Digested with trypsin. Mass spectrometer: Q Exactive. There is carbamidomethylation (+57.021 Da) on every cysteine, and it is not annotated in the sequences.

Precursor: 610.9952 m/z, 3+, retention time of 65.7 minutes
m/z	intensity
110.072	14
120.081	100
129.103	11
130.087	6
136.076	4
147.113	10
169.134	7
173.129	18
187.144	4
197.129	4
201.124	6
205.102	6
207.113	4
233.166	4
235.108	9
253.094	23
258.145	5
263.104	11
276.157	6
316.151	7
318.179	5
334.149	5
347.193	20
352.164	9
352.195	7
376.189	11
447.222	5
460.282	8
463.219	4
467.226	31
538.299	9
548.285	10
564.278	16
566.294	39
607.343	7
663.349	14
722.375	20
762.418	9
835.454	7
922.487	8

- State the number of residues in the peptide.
  16 amino acid residues.

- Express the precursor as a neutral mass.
  By the relation M = (m/z − 1.00728) × 3, M is 1829.964 Da.

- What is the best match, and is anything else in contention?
  TIHDVPVFSIDFIAEK, confident, 99%

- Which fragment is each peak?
  110.072 immonium H; 120.081 immonium F; 129.103 y1-H2O; 130.087 y1-NH3; 147.113 y1; 173.129 int SI-CO; 187.144 a2; 197.129 b2-H2O; 201.124 int SI; 207.113 int FS-CO; 235.108 int FS; 253.094 int HD; 258.145 y2-H2O; 263.104 int DF; 276.157 y2; 316.151 int SID; 347.193 y3; 352.164 int HDV; 352.195 b3; 376.189 int IDF; 447.222 int DFIA; 460.282 y4; 463.219 int FSID; 467.226 b4; 538.299 a5; 548.285 b5-H2O; 566.294 b5; 607.343 y5; 663.349 b6; 722.375 y6; 762.418 b7; 835.454 y7; 922.487 y8

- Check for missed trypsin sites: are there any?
  It has none.